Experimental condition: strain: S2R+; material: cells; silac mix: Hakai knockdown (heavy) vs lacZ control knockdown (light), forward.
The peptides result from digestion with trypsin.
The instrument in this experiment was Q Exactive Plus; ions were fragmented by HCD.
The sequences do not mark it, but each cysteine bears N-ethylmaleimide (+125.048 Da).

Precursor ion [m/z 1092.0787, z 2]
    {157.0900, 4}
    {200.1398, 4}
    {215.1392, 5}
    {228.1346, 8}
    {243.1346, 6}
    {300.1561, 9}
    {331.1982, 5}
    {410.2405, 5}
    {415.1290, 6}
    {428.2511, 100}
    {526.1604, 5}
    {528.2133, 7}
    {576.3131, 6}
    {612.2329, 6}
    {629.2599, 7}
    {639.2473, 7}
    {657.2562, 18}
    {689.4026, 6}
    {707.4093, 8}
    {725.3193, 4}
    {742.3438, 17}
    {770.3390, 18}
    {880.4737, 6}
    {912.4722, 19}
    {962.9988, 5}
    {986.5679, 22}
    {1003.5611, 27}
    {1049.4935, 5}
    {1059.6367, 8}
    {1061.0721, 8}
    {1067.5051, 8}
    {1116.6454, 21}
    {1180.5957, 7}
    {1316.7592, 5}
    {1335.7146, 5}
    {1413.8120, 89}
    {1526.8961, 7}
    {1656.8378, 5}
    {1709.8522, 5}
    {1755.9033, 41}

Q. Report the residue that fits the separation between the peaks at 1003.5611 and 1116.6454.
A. A residue mass of 113.0841, that of leucine or isoleucine (L/I), matches the observed gap of 113.0843.

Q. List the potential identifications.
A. LEGCELPTVLPEHLVPPSK
P(correct): 0.99

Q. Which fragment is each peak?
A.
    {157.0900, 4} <?>
    {200.1398, 4} <?>
    {215.1392, 5} <a(2)>
    {228.1346, 8} <?>
    {243.1346, 6} <b(2)>
    {300.1561, 9} <b(3)>
    {331.1982, 5} <y(3)>
    {410.2405, 5} <y(4)-H2O>
    {415.1290, 6} <int. EGC>
    {428.2511, 100} <y(4)>
    {526.1604, 5} <?>
    {528.2133, 7} <b(4)>
    {576.3131, 6} <int. PEHLV>
    {612.2329, 6} <?>
    {629.2599, 7} <a(5)>
    {639.2473, 7} <b(5)-H2O>
    {657.2562, 18} <b(5)>
    {689.4026, 6} <?>
    {707.4093, 8} <y(13)^2+>
    {725.3193, 4} <?>
    {742.3438, 17} <a(6)>
    {770.3390, 18} <b(6)>
    {880.4737, 6} <?>
    {912.4722, 19} <?>
    {962.9988, 5} <?>
    {986.5679, 22} <?>
    {1003.5611, 27} <y(9)>
    {1049.4935, 5} <b(9)-H2O>
    {1059.6367, 8} <?>
    {1061.0721, 8} <?>
    {1067.5051, 8} <b(9)>
    {1116.6454, 21} <y(10)>
    {1180.5957, 7} <b(10)>
    {1316.7592, 5} <y(12)>
    {1335.7146, 5} <?>
    {1413.8120, 89} <y(13)>
    {1526.8961, 7} <y(14)>
    {1656.8378, 5} <b(14)>
    {1709.8522, 5} <?>
    {1755.9033, 41} <b(15)>

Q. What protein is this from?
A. AT21416p (Past1, Q8T8W3), residues 519 to 537; it is shared, with other genes numbering 1.

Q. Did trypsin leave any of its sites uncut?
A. The peptide contains none.

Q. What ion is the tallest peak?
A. mz=428.2511; ion=y(4); description=the last 4 residues (PPSK), charge 1+